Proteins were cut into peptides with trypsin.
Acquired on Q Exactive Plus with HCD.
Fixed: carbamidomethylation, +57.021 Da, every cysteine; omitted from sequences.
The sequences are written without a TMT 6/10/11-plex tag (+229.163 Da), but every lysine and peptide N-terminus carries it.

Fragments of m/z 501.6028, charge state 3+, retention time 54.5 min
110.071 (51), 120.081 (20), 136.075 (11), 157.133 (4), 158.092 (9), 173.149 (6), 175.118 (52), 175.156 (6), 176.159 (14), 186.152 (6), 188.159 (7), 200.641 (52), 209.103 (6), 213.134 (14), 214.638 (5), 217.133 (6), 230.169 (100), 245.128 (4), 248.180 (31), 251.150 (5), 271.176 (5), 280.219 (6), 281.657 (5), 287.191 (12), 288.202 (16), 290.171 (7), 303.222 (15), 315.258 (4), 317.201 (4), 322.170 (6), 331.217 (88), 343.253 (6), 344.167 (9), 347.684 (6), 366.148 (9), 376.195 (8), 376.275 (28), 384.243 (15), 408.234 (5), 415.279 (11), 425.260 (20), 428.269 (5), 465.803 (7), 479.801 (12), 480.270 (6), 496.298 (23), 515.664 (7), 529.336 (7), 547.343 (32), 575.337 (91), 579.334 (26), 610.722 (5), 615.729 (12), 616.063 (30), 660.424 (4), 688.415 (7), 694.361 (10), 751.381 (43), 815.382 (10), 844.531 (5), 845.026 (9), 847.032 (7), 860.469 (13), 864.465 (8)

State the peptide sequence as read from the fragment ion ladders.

Neutral precursor mass: 1501.787 Da, from m/z 501.6028 at charge 3+.

Here is the y series, read from the C-terminus and starting from water plus a proton (19.018):
y1 175.118: +156.100 = R
y2 288.202: +113.084 = L/I
y3 425.260: +137.058 = H
y4 496.298: +71.038 = A
y ion 815.382: +319.084 = a gap, left open
Remainder from the last y ion to MH+: 687.41 = a gap, left open

b ladder as read from the N-terminus, with a proton (1.007) as the base:
b1 331.217: +330.210 = T with the terminal +229.16
b2 428.269: +97.052 = P
b3 575.337: +147.068 = F
b4 688.415: +113.078 = L/I
b6 860.469: +172.054 = possibly D + G

The complement of y 496.298 lies 147.03 from b 860.469: M(+15.99)

What the steps support is TPFL<gap 172.054>M[+15.9949]AHLR; they leave the rest open. L stands for leucine or isoleucine, which have the same mass.

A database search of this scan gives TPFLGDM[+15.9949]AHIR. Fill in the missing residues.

The gap of 172.054 is GD, calculated 172.048.
The whole peptide comes to 1501.791 Da, against 1501.787 measured.

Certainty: 99%
Annotated peaks: 175.118 y(1), 288.202 y(2), 425.260 y(3), 213.134 y(3)²⁺, 496.298 y(4), 322.170 y(5)²⁺, 815.382 y(7), 331.217 b(1), 428.269 b(2), 575.337 b(3), 688.415 b(4), 860.469 b(6), 158.092 y(1)-NH3, 271.176 y(2)-NH3, 408.234 y(3)-NH3, 579.334 y(5)-CH4SO, 290.171 y(5)-CH4SO²⁺, 694.361 y(6)-CH4SO, 751.381 y(7)-CH4SO, 864.465 y(8)-CH4SO, 303.222 a(1), 547.343 a(3), 660.424 a(4), 480.270 precursor-CH4SO³⁺, 209.103 int AH, 217.133 int PF-CO, 245.128 int PF, 251.150 int HI, 110.071 immonium H, 120.081 immonium F, 230.169 cleaved tag